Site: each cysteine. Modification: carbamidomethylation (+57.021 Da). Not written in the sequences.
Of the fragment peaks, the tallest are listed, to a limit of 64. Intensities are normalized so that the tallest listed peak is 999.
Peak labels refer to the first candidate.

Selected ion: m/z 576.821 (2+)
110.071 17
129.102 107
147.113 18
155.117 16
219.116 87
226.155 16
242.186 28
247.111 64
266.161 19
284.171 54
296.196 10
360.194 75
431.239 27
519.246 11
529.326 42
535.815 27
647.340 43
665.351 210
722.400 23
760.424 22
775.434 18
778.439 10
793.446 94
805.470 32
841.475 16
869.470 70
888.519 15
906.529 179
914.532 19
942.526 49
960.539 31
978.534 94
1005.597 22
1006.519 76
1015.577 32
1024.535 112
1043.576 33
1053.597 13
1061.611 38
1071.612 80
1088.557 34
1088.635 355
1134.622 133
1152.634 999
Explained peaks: 1152.634 = precursor, 665.351 = y5, 906.529 = y7, 129.102 = y1-H2O, 978.534 = a8, 793.446 = y6, 219.116 = a2, 1006.519 = b8, 360.194 = b3, 869.470 = b7, 247.111 = b2, 284.171 = y2, 942.526 = b8-CH4SO, 805.470 = b7-CH4SO, 431.239 = y3, 722.400 = b6, 1005.597 = y8, 266.161 = y2-H2O, 147.113 = y1, 110.071 = imm. H, 841.475 = a7, 519.246 = internal PHFH, 296.196 = b3-CH4SO
Sequence: M(+15.99)VLKPHFHK (firm)
Modifications: oxidation on M1 | Chemical formula: C54H85N15O11S | Calculated mass: 1151.6274 Da | Protein: Large ribosomal subunit protein eL13 (RPL13, P26373) | Species: Homo sapiens | Observed mass: 1151.627 Da | Order not shown by the fragments: P5-H6

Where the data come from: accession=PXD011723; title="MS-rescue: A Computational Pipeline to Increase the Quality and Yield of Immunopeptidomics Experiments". Organism of origin: Homo sapiens. Conditions of this sample: strain: Jurkat; material: cells; health: T-cell acute lymphoblastic leukemia; treatment: lysis with Triton X-100; dose: 0.113% (w/v); detergent concentration: high relative to critical micelle concentration; extract: HLA class I immunoprecipitation (W6/32); fraction: pooled odd fractions. Take into account that no protease digestion was applied to these peptides. Spectra from Orbitrap Fusion Lumos.